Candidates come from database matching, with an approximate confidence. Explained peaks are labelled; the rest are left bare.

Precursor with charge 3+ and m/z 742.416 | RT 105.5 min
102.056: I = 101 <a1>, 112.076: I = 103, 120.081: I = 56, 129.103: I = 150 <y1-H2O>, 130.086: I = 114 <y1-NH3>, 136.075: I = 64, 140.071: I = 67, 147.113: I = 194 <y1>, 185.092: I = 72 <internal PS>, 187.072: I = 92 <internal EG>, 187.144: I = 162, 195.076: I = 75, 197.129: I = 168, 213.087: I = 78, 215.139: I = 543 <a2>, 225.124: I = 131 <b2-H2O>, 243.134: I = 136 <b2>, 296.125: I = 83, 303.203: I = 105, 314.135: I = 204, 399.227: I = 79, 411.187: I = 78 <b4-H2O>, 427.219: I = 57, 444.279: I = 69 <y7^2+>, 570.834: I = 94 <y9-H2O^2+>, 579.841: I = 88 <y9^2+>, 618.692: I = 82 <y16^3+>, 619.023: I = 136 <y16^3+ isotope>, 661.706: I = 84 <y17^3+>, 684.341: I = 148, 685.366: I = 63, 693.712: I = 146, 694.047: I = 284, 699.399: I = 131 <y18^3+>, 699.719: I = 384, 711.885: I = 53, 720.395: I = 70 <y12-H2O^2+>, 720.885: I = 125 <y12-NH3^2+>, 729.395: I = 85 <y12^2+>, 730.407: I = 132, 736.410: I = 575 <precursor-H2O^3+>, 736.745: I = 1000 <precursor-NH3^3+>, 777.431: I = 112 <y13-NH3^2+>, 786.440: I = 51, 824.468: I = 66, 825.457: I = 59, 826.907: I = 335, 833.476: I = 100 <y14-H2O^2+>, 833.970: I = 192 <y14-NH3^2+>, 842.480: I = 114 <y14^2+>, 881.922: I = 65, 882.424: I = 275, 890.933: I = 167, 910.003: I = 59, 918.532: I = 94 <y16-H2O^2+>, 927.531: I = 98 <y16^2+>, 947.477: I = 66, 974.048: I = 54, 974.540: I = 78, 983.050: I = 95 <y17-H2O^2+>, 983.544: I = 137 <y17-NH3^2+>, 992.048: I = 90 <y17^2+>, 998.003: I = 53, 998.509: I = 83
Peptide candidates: {"ELEGILLPSDRDRLRSEVK": "strong"}
Molecular formula: C95H165N29O32
Calculated monoisotopic mass: 2224.2175 Da
Bond coverage: 8 of 18
Protein: Protein OS-9 (OS9, Q13438)
Neutral mass: 2224.226 Da
Order not fixed by the main ion series: G4-I5, P8-D10, R11-D12, R13-V18

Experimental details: The sample analysed here came from Homo sapiens. Conditions of this sample: method: Q Exactive, LC-MS/MS. The enzyme used for digestion was trypsin. The spectra were recorded with HCD fragmentation.